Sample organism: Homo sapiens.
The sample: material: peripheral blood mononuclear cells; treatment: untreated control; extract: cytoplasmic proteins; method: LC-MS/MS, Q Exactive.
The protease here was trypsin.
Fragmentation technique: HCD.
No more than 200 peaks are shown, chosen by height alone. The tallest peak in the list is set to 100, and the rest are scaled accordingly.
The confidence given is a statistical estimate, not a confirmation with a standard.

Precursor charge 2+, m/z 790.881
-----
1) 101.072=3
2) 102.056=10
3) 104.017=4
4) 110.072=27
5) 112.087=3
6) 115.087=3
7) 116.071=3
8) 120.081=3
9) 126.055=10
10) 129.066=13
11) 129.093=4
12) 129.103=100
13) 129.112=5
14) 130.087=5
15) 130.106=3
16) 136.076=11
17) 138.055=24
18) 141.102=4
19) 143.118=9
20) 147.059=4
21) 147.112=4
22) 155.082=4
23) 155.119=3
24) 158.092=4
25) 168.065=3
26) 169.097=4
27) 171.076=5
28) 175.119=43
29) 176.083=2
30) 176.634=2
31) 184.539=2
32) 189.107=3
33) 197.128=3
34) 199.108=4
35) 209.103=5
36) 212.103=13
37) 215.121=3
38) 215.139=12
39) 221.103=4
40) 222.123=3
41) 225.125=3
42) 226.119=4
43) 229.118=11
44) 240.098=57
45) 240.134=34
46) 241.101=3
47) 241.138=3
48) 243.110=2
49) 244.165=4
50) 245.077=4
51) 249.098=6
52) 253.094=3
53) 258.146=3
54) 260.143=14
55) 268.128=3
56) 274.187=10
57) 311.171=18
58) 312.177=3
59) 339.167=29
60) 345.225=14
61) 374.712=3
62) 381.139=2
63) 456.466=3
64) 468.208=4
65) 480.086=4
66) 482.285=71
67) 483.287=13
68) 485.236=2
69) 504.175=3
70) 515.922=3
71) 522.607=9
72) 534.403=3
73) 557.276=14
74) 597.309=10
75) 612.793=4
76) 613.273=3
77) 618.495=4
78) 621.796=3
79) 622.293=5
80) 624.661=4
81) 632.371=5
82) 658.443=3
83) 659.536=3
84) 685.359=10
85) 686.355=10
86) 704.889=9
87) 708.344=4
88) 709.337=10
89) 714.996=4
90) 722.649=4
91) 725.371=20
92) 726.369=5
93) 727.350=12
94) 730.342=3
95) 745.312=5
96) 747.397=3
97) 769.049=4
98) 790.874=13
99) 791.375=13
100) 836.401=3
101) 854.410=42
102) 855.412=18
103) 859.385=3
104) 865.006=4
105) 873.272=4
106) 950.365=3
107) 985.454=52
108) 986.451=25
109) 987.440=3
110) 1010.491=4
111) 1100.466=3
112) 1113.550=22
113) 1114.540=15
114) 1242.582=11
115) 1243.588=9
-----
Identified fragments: 175.119 is y1 +R; 274.187 is y2 +V; 345.225 is y3 +A; 482.285 is y4 +H; 597.309 is y5 +D; 725.371 is y6 +Q; 854.410 is y7 +E; 985.454 is y8 +M; 1113.550 is y9 +K; 557.276 is y9++; 1242.582 is y10 +E; 621.796 is y10++; 240.098 is b2 +(-17.03)-QQ; 339.167 is b3 +V; 468.208 is b4 +E; 727.350 is b6 +KM; 158.092 is y1-NH3; 708.344 is y6-NH3; 836.401 is y7-H2O; 612.793 is y10-H2O++; 709.337 is b6-H2O; 212.103 is a2; 311.171 is a3; 790.874 is prec++; 209.103 is int(HA); 229.118 is int(VE); 240.134 is int(EK-H2O); 253.094 is int(DH); 258.146 is int(EK); 260.143 is int(KM); 504.175 is int(MEQD); 101.072 is imm Q; 102.056 is imm E; 110.072 is imm H; 112.087 is imm R-NH3; 129.112 is imm R; 241.101 is b2 isotope; 241.138 is int(EK-H2O) isotope; 312.177 is a3 isotope; 483.287 is y4 isotope; 726.369 is y6 isotope; 791.375 is prec++ isotope; 855.412 is y7 isotope; 986.451 is y8 isotope; 1243.588 is y10 isotope
Peptide call: (-17.03)-QQVEKMEQDHAVR
Certainty: very strong
Calculated mass: 1579.7413 Da; Bonds covered: 11 of 12; Order not shown by the fragments: Q1-Q2